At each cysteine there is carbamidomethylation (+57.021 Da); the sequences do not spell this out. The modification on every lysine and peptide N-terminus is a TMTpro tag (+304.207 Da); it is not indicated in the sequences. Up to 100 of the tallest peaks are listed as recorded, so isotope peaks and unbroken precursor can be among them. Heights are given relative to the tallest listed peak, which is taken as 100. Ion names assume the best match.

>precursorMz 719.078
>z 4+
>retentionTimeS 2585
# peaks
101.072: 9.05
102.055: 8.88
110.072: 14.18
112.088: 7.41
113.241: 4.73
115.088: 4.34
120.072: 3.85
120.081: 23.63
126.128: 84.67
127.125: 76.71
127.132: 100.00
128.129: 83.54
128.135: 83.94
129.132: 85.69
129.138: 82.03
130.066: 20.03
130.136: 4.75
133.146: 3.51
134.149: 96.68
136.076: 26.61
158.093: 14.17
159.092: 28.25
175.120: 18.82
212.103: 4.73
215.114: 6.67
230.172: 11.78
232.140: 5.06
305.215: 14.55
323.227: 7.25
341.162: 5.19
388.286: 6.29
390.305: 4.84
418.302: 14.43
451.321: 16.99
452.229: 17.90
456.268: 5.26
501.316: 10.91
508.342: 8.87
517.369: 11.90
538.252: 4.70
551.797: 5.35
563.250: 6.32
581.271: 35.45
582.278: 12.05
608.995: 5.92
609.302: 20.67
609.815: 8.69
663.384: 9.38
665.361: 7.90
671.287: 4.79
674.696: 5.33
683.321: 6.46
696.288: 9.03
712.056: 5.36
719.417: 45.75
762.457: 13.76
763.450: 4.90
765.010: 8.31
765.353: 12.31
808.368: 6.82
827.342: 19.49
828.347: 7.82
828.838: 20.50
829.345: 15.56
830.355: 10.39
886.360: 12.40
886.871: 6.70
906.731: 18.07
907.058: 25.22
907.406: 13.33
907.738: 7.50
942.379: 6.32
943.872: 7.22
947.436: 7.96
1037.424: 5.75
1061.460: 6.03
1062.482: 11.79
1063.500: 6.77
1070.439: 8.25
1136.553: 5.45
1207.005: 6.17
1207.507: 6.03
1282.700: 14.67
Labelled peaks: 101.072 imm. Q, 102.055 imm. E, 112.088 imm. R-NH3, 126.128 reporter, 127.125 reporter, 127.132 reporter, 128.129 reporter, 128.135 reporter, 129.132 reporter, 129.138 reporter, 130.136 reporter, 133.146 reporter, 134.149 reporter, 136.076 imm. Y, 158.093 y(1)-NH3+, 159.092 imm. W, 175.120 y(1)+, 215.114 y(2)-NH3+, 232.140 y(2)+, 305.215 cleaved tag, 341.162 int(GPW), 452.229 y(4)+, 501.316 b(2)-NH3+, 551.797 b(6)++, 563.250 y(5)-H2O+, 581.271 y(5)+, 582.278 y(5)+ M+1, 609.302 b(7)++, 671.287 y(11)++, 696.288 y(6)+, 765.010 b(15)+++, 827.342 y(7)+, 828.347 y(7)+ M+1, 828.838 y(13)++, 829.345 y(13)++ M+1, 886.360 y(14)++, 942.379 y(8)+, 943.872 y(15)++, 1070.439 y(9)+, 1207.005 y(19)++, 1207.507 y(19)++ M+1
Top candidate: RGPWWDDWERDQDMDEGYGR
P(correct): 0.99
Monoisotopic mass: 2872.2584 Da; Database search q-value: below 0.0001; Protein: YLP motif-containing protein 1 (Ylpm1, D3YWX2); Precursor neutral mass: 2872.283 Da; Residues the ladder does not order: G2-W5, W8-E9, R10-D11, G17-Y18

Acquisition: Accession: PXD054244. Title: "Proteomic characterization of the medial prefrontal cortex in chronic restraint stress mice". Biological source: Mus musculus. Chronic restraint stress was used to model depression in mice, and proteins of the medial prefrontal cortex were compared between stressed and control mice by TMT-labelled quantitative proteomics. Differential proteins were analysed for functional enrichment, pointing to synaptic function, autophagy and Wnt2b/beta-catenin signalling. The sample: material: medial prefrontal cortex. Proteolytic enzyme: trypsin. What were the spectra measured on? Orbitrap Fusion Lumos.